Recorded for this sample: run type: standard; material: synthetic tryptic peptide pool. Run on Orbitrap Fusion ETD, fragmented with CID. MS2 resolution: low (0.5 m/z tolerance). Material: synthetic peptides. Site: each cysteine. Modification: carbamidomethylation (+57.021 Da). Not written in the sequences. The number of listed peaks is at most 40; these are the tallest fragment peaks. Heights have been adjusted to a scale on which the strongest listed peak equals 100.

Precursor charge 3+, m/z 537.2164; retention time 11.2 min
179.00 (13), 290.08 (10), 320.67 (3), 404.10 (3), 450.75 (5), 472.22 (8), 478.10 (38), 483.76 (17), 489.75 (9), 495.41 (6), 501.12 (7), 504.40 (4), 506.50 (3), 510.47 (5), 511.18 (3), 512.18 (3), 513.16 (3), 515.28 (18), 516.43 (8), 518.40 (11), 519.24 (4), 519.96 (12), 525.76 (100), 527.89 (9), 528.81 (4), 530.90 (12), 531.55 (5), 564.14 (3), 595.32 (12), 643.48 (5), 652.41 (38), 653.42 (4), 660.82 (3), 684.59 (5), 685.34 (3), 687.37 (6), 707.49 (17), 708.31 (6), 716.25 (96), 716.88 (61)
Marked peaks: [(716.25, "b12++"), (478.10, "b12+++"), (652.41, "b11++"), (515.28, "b9++"), (707.49, "b12-H2O++"), (179.00, "y1"), (595.32, "b10++"), (290.08, "y2-NH3"), (450.75, "b8++"), (512.18, "b5"), (320.67, "b6++"), (404.10, "y3-NH3"), (564.14, "y4-NH3")]
Top candidate: SHTGEKPYECNQC (99%)
Modifications: only the fixed ones; Elemental formula: C64H96N20O25S2; Intensity explained: 44%; Measured neutral mass: 1608.627 Da; Order taken from the database: S1-E5, P7-Y8